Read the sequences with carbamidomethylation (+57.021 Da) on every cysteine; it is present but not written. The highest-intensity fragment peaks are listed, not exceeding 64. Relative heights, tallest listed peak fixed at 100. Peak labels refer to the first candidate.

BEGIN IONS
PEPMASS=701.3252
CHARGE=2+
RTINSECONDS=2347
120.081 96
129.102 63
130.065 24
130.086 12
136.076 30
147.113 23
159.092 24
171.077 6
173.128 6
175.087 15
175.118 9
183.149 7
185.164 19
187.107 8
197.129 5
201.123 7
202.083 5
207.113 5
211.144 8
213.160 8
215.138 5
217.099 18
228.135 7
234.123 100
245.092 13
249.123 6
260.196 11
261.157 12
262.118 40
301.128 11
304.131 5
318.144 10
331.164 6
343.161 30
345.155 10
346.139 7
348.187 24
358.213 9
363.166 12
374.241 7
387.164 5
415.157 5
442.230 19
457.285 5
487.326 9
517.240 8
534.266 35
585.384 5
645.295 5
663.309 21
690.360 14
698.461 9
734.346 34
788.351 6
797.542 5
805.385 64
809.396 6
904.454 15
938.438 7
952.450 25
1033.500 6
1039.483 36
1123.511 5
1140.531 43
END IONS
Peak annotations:
a2	234.123
imm. F	120.081
y7	805.385
y1-H2O	129.102
y10	1140.531
b2	262.118
y9	1039.483
y4	534.266
y6	734.346
y8	952.450
y3	348.187
imm. W	159.092
y1	147.113
y5	663.309
b2-NH3	245.092
b3	363.166
y1-NH3	130.086
internal-WN	301.128
b3-H2O	345.155
y4-NH3	517.240
b3-NH3	346.139
y3-NH3	331.164
y7-NH3	788.351
internal-FT	249.123
y5-H2O	645.295
y10-NH3	1123.511
internal-AEW	387.164
internal-NS	202.083
Candidate sequences:
1) NFTSFAAEWNSK (prob. 0.99)
Formula: C64H88N16O20
Precursor error: -0.2 ppm
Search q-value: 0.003
Observed mass: 1400.636 Da

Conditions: Digested with trypsin. Instrument: Q Exactive HF (fragmentation by HCD).